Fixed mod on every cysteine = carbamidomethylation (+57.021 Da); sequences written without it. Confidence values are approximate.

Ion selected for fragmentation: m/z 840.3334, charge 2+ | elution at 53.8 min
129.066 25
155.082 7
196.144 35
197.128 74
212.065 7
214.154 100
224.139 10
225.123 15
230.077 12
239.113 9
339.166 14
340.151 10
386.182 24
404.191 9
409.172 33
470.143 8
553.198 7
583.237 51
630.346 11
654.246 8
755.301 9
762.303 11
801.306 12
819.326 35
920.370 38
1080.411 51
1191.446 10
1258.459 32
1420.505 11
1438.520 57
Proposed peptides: {"QIDNECTGNEDHTF": "90%"}
PTMs: only the fixed ones | Formula: C67H98N20O29S | Calculated mass: 1678.6529 Da | Mass error: -0.4 ppm | Backbone bonds with an ion: 6 of 13 | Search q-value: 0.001 | Observed mass: 1678.652 Da | Stretches of unproven order: Q1-I2, D3-E5, N9-D11, H12-F14
What each peak is:
214.154  a2
1438.520  y12
583.237  b5-NH3
1080.411  y9
920.370  y8
819.326  y7
1258.459  b11-H2O
386.182  y3-H2O
225.123  b2-NH3
339.166  b3-H2O
230.077  internal-DN
801.306  y7-H2O
762.303  y6
1420.505  y12-H2O
224.139  b2-H2O
340.151  b3-NH3
1191.446  y10-H2O
404.191  y3
239.113  internal-HT

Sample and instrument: Proteins were cut into peptides with trypsin. MS used: Q Exactive Plus.